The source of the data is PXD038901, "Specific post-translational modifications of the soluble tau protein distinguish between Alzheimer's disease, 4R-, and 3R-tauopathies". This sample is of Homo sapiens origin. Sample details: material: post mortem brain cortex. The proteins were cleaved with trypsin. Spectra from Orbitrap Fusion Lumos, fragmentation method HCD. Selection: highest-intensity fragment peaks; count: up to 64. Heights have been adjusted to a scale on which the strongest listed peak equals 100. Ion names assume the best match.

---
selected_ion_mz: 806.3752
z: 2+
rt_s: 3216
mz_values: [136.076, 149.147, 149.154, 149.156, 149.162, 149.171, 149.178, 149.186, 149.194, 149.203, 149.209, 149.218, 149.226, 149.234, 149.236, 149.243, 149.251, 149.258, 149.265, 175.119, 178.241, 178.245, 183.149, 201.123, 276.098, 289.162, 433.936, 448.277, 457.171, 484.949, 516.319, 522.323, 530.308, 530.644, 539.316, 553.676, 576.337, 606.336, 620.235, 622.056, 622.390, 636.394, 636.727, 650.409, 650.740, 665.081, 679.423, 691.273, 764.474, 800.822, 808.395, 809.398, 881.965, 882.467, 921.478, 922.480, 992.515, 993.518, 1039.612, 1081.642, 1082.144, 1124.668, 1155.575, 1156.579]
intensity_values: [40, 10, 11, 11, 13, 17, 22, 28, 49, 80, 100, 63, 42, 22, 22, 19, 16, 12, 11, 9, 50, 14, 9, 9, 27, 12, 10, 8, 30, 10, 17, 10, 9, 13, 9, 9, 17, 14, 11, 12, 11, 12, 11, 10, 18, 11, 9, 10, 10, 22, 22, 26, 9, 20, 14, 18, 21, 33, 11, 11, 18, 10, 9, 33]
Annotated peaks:
175.119,y1
289.162,y3
606.336,y6
808.395,y8
921.478,y9
992.515,y10
1155.575,y11
457.171,b3
620.235,b4
691.273,b5
276.098,b2-H2O
136.076,Imm-Y
Call: (carb)-SYYYAISDFAVGGR
Match confidence: 0.90
Source protein: Laminin subunit gamma-1 (LAMC1, P11047)
Position in protein: 272-285
Protein's organism: Homo sapiens